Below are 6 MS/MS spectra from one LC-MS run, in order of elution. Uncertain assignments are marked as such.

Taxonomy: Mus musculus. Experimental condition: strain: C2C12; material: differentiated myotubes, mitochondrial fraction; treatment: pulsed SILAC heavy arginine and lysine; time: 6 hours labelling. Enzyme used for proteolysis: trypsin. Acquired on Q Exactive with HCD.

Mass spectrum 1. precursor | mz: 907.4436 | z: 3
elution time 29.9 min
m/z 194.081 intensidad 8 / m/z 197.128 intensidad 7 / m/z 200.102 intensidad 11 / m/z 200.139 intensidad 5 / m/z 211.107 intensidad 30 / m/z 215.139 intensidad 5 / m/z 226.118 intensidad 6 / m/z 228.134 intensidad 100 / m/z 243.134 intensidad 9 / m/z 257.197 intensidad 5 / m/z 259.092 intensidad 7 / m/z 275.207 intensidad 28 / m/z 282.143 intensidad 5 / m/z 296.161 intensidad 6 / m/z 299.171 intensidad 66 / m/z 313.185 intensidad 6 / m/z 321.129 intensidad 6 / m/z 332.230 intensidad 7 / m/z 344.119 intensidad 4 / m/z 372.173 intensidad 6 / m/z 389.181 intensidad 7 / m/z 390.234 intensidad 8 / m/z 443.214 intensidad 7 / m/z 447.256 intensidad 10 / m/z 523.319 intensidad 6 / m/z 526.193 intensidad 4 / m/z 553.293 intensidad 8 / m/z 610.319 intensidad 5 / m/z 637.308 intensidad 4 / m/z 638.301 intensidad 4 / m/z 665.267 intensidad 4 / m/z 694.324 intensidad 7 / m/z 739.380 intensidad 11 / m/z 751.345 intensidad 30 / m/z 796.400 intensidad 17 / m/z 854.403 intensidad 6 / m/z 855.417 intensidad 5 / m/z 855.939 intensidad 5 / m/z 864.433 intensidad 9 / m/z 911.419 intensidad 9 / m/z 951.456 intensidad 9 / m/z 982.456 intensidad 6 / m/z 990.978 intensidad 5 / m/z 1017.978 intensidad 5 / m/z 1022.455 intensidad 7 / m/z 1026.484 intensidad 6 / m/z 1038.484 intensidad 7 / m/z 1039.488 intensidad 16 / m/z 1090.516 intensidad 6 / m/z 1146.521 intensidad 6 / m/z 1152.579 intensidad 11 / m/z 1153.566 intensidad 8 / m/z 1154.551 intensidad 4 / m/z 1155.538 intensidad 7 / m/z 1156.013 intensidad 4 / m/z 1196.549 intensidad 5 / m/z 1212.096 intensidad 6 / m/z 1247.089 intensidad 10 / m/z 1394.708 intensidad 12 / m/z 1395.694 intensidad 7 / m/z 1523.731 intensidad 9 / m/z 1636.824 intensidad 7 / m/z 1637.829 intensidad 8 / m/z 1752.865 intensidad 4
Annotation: int(QA) 200.10, a2 200.14, b2-NH3 211.11, int(LE-CO) 215.14, b2 228.13, int(LE) 243.13, y2-H2O 257.20, int(EE) 259.09, y2 275.21, b3-NH3 282.14, b3 299.17, int(QAL) 313.19, int(NND) 344.12, int(LEE) 372.17, int(ALEE) 443.21, y3 447.26, y4 610.32, y5 796.40, b8 855.42, y6 911.42, b9-H2O 951.46, y7-NH3 1022.46, y7 1039.49, y17^2 1090.52, y18-NH3^2 1146.52, y8 1152.58, y20^2 1247.09, y10 1394.71, y11 1523.73, y12 1636.82, y12 iso1 1637.83
Peptide matches:
1) VQALEEANNDLENKIQDWYD[+57.0215]KK [leaning, 65%]
2) VQALEEANNDLENKIQD[+57.0215]WYDKK [doubtful, 5%]
These differ only in where the modification sits.
Observed mass: 2719.309 Da

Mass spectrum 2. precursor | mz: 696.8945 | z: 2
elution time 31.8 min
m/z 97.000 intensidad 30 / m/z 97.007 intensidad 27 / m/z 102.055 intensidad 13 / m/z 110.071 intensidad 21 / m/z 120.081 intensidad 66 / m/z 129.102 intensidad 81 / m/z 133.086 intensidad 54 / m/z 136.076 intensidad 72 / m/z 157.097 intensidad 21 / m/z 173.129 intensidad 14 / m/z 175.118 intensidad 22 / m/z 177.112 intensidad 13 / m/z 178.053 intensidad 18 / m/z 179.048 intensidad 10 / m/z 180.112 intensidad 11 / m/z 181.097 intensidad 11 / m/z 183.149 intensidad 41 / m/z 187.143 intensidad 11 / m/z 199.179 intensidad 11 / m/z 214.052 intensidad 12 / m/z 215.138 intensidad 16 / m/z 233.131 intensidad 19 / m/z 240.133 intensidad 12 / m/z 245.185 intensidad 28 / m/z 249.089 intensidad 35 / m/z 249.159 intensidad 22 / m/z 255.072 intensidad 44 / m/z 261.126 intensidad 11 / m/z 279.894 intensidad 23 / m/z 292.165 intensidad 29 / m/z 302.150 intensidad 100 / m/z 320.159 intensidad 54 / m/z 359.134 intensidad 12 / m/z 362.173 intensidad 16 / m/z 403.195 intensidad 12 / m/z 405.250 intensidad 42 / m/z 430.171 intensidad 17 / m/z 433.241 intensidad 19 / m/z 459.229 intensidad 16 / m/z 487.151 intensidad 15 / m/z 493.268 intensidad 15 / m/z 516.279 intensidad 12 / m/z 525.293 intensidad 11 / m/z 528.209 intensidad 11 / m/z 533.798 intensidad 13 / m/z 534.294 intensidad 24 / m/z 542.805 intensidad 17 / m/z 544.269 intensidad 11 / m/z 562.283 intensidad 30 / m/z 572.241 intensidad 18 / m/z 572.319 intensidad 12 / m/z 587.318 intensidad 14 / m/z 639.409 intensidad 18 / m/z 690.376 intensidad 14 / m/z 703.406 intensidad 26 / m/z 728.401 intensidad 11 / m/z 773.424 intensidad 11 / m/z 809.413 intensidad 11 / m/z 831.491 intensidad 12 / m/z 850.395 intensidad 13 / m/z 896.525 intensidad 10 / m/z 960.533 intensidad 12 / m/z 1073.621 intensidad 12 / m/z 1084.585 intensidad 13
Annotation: immonium E 102.06, a1 129.10, immonium Y 136.08, b1 157.10, y2 245.19, a2 292.17, b2-H2O 302.15, b2 320.16, int(ITM[+15.9949]) 362.17, a3 405.25, b3 433.24, y4 493.27, b4-H2O 544.27, b4 562.28, b5 690.38, y6 703.41, y7 831.49, y8 960.53, y9 1073.62
Peptide matches:
1) [+27.9949]-KYLEKPITM[+15.9949]LL [fairly confident, 85%]
PTMs: formylation on the N-terminus and oxidation on M9
Chemical formula: C65H109N13O18S
Mass error: +0.7 ppm
From protein: Dihydrolipoyllysine-residue acetyltransferase component of pyruvate dehydrogenase complex, mitochondrial (Dlat, Q8BMF4)
Observed mass: 1391.774 Da

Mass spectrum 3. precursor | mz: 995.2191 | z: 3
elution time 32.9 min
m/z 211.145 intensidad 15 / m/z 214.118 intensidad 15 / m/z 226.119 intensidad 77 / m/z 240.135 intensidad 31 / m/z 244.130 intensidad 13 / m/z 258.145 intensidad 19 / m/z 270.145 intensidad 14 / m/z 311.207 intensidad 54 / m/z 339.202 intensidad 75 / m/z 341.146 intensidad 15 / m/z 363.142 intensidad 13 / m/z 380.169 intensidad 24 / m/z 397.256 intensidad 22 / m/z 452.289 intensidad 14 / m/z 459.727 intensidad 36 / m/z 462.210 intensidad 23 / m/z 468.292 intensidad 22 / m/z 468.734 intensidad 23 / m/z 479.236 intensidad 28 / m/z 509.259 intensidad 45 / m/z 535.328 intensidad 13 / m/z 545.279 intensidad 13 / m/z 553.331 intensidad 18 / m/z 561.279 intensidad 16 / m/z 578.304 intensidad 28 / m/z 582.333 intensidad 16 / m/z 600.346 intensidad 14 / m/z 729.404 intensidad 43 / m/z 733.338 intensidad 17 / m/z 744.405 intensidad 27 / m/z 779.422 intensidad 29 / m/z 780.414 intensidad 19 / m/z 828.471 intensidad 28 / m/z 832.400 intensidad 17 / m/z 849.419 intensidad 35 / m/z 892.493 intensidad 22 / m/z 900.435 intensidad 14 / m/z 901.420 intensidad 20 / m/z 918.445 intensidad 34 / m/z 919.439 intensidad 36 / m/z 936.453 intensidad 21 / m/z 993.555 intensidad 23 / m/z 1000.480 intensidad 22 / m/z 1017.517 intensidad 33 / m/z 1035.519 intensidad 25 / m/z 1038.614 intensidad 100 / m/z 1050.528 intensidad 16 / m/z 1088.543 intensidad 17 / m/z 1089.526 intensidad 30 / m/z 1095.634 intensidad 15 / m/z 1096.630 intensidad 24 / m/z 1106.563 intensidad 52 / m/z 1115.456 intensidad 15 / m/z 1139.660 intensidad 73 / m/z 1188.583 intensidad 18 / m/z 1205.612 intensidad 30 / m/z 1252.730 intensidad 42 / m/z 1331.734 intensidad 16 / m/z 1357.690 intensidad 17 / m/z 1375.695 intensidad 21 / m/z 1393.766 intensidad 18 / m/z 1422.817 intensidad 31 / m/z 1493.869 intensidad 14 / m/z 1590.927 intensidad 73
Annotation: int(PI) 211.15, int(PAG) 226.12, int(SVA-H2O) 240.14, int(SVA) 258.15, int(TPA) 270.15, int(PAGL) 339.20, b3-NH3 363.14, b3 380.17, y3 397.26, int(PAGLI) 452.29, b8-H2O^2 459.73, b4-NH3 462.21, y4 468.29, b8^2 468.73, b4 479.24, b9-H2O^2 509.26, b10-NH3^2 545.28, int(PAGLIT) 553.33, b5-NH3 561.28, b5 578.30, y5 582.33, y6 729.40, b6-NH3 733.34, y7 828.47, b7-NH3 832.40, b7 849.42, b8-H2O 918.45, b8-NH3 919.44, b8 936.45, b9-H2O 1017.52, b9 1035.52, y9 1038.61, b10-H2O 1088.54, b10-NH3 1089.53, b10 1106.56, y10 1139.66, b11-NH3 1188.58, b11 1205.61, y11 1252.73, b13-H2O 1375.70, y14 1493.87, y15 1590.93
Peptide matches:
1) QNHVVD[+57.0215]VSVAVSTPAGLITPIVFNAHIK [leaning, 75%]
Observed mass: 2982.635 Da

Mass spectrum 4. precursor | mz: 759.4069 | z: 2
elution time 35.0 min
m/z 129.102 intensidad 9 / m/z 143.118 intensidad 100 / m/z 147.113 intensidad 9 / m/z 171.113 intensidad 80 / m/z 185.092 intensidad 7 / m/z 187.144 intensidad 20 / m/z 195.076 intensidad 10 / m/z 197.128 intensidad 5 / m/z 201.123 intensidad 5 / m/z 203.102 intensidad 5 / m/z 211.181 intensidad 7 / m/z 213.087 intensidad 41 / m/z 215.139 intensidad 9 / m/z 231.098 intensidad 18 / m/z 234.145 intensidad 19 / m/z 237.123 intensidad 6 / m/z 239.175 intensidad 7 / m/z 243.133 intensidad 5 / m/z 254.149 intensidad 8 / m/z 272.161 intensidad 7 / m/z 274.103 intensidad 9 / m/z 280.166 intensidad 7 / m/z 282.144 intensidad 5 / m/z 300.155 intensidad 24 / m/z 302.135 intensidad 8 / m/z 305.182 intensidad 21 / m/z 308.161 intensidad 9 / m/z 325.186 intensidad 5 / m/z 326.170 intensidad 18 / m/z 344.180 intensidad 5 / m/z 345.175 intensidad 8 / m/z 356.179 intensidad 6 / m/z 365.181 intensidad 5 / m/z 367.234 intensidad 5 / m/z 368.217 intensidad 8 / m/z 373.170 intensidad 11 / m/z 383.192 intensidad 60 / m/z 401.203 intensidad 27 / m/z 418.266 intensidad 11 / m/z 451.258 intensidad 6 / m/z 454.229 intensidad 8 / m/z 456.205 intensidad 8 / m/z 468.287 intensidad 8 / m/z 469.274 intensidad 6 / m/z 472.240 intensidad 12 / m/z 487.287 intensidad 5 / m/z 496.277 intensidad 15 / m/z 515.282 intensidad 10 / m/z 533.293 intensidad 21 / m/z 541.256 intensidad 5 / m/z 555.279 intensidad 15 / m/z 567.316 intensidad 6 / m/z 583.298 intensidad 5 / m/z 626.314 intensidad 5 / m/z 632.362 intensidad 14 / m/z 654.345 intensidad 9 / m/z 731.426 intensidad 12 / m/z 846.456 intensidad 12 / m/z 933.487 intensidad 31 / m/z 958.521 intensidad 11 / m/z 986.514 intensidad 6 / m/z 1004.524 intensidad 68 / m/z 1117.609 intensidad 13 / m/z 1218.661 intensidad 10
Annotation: y1-H2O 129.10, a2 143.12, y1 147.11, b2 171.11, int(TI-CO) 187.14, int(TI-H2O) 197.13, int(ET-CO) 203.10, int(ET-H2O) 213.09, int(TI) 215.14, int(ET) 231.10, y2 234.15, int(LE) 243.13, a3 272.16, int(ASD) 274.10, b3-H2O 282.14, b3 300.16, int(SDV) 302.14, y3 305.18, int(LET-H2O) 326.17, int(LET) 344.18, int(ASDV) 373.17, b4-H2O 383.19, b4 401.20, y4 418.27, b5-H2O 496.28, y5-H2O 515.28, y5 533.29, b6-H2O 567.32, y6 632.36, b7-H2O 654.35, y7 731.43, y8 846.46, y9 933.49, y10-H2O 986.51, y10 1004.52, y11 1117.61, y12 1218.66
Peptide matches:
1) GLETIASDVVS[+27.9949]LASK [fairly confident, 90%]
PTMs: formylation on S11
Chemical formula: C65H112N16O25
Mass error: +0.5 ppm
From protein: Dihydrolipoyllysine-residue acetyltransferase component of pyruvate dehydrogenase complex, mitochondrial (Dlat, Q8BMF4)
Observed mass: 1516.799 Da

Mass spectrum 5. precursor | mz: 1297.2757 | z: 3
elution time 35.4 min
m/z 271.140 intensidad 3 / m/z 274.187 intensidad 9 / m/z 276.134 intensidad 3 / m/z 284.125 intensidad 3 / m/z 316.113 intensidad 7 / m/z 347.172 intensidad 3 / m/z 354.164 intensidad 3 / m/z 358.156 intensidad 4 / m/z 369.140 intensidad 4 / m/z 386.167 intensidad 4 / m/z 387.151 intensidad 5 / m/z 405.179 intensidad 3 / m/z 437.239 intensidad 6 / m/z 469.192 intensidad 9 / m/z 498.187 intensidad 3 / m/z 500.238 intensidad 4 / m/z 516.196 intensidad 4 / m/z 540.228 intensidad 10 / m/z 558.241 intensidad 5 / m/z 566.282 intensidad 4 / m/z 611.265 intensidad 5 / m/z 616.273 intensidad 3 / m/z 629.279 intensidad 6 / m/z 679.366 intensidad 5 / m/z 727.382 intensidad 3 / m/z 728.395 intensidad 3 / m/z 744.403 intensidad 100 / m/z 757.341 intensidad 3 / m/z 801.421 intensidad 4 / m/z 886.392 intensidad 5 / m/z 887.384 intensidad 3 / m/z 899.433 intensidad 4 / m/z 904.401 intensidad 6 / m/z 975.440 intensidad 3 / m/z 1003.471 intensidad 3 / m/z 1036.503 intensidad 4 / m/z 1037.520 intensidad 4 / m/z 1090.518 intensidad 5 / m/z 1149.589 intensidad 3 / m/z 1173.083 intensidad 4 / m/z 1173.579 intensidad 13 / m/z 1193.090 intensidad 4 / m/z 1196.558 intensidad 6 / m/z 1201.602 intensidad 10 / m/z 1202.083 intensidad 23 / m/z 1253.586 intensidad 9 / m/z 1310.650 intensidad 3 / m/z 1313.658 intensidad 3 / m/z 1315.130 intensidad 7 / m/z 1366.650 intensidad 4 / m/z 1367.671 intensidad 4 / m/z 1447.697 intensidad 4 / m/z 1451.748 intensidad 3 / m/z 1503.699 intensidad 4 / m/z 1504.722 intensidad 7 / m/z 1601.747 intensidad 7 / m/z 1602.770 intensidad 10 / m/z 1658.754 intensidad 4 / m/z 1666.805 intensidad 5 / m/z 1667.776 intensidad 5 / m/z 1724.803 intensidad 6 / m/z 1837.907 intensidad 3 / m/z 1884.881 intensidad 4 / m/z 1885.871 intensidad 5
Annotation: int(AAQ) 271.14, y2 274.19, int(QF) 276.13, int(ADP) 284.13, int(EDA) 316.11, int(AQF) 347.17, b3-H2O 354.16, int(DAAQ) 386.17, int(EDAA) 387.15, int(EPPL) 437.24, b4-H2O 469.19, b5-H2O 540.23, b5 558.24, int(PPLEE) 566.28, b6-H2O 611.27, b6 629.28, int(PPLEEL) 679.37, y6-NH3 727.38, y6 744.40, b7 757.34, b8-H2O 886.39, b8-NH3 887.38, y7-NH3 899.43, b8 904.40, b9 975.44, y8 1003.47, y9 1090.52, y20-NH3^2 1193.09, y20^2 1201.60, y10 1253.59, y11 1366.65, y12 1503.70, y13 1666.81
Peptide matches:
1) EIEDAAQFATADPEPPLEELGYHIYSSD[+57.0215]PPFEVR [tentative, 40%]
Observed mass: 3888.805 Da

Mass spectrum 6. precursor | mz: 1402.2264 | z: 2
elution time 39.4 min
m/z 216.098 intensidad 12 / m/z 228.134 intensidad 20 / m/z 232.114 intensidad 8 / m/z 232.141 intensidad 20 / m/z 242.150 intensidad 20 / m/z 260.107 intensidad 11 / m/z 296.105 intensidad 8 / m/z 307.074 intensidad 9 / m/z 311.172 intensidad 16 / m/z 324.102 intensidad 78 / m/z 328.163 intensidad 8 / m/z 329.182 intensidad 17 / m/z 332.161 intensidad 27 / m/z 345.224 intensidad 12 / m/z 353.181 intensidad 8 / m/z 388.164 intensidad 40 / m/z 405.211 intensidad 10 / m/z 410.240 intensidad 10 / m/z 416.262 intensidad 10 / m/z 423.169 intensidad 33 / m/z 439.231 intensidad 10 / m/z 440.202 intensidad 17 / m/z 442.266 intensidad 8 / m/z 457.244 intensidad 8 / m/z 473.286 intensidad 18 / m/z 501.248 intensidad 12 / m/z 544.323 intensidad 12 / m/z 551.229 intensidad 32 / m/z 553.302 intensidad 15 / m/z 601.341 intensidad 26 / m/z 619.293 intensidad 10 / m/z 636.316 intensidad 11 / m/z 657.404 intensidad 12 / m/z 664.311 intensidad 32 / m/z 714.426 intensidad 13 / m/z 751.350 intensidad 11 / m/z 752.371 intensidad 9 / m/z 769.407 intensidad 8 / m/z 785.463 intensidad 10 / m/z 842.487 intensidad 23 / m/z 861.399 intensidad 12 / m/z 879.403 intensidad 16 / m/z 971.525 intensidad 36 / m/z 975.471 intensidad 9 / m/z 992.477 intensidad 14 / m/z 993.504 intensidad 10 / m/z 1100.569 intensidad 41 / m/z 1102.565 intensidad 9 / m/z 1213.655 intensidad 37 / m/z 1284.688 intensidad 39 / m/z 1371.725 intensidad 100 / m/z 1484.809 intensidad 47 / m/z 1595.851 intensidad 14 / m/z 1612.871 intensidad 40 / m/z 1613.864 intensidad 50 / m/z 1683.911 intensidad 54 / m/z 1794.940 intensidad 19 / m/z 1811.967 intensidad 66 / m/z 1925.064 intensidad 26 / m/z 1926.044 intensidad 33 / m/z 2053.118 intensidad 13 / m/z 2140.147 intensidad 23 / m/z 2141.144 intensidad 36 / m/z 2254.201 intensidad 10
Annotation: none
Peptide matches: no confident match
Observed mass: 2802.438 Da